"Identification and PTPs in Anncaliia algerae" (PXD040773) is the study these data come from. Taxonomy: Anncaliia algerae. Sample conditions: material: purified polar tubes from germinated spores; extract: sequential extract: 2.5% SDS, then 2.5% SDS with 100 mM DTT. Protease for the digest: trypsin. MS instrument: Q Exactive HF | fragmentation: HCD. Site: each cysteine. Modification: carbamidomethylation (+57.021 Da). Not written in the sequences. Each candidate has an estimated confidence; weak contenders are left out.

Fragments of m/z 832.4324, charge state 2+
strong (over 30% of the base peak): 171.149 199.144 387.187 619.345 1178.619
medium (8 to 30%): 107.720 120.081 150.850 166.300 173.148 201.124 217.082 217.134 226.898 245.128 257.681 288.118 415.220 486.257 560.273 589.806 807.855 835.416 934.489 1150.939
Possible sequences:
1) VVTDAPFVTDPEFVK (prob. 0.90)
PTMs: none; Chemical formula: C78H118N16O24; Calculated monoisotopic mass: 1662.8505 Da; Mass error: -0.1 ppm; Source protein: ethanolamine-phosphate cytidylyltransferase (H312_03521, A0A059EW26); Observed mass: 1662.850 Da; Stretches of unproven order: T3-D4, P6-F7, T9-D10, P11-K15
Peak assignments:
y5	619.345
y7	835.416
y8	934.489
y10	1178.619
y10²⁺	589.806
b2	199.144
b4	415.220
b5	486.257
a2	171.149
VT internal	201.124
TD internal	217.082
PF-CO internal	217.134
PF internal	245.128
TDA internal	288.118
VTDA internal	387.187
PFVTD internal	560.273
immonium F	120.081